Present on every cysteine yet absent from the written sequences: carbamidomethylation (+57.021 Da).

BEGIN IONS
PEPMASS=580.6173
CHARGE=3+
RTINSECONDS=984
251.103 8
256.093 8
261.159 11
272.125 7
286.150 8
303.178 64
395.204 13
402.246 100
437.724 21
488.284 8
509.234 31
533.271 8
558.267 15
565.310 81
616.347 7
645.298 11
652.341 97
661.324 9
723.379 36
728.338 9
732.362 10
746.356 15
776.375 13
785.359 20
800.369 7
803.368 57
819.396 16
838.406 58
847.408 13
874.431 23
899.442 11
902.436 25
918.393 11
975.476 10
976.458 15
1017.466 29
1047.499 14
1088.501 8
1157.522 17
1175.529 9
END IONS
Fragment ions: y3 at 303.178, y4 at 402.246, y5 at 565.310, y6 at 652.341, y7 at 723.379, y8 at 838.406, b4 at 395.204, b5 at 558.267, b6 at 645.298, b8 at 803.368, b9 at 902.436, b10 at 1017.466, b10^2 at 509.234, b11 at 1088.501, b12 at 1175.529, y3-NH3 at 286.150, b7-H2O at 728.338, b8-H2O at 785.359, b12-H2O at 1157.522, internal YS at 251.103, internal GVD at 272.125
Candidates:
  VSAHYSTGVDASYVAGR (confidence 99%)
Chemical formula: C75H114N22O26; Calculated monoisotopic mass: 1738.8275 Da; Mass error: +1.5 ppm; Cleavages seen: 10 of 16; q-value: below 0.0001; Taxon: Myxococcus xanthus; Measured neutral mass: 1738.830 Da; Residues whose order the peaks leave open: V1-H4, T7-G8, A15-R17
Likely interfering peptide: IDLSAQGDVSR, 2+, precursor 580.80. Ions: y5 at 533.271, y6 at 661.324, y7 at 732.362, y8 at 819.396, b9 at 899.442

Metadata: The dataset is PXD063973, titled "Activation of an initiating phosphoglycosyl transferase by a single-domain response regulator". organism=Myxococcus xanthus DK 1622. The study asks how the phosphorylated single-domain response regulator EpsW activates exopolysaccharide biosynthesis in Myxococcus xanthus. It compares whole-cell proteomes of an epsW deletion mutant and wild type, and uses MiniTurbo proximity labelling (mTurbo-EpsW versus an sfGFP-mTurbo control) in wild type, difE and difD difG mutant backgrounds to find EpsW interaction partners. The sample: strain: DK1622 background; material: cells. enzyme=trypsin. Recorded with HCD fragmentation (instrument: Orbitrap Exploris 480).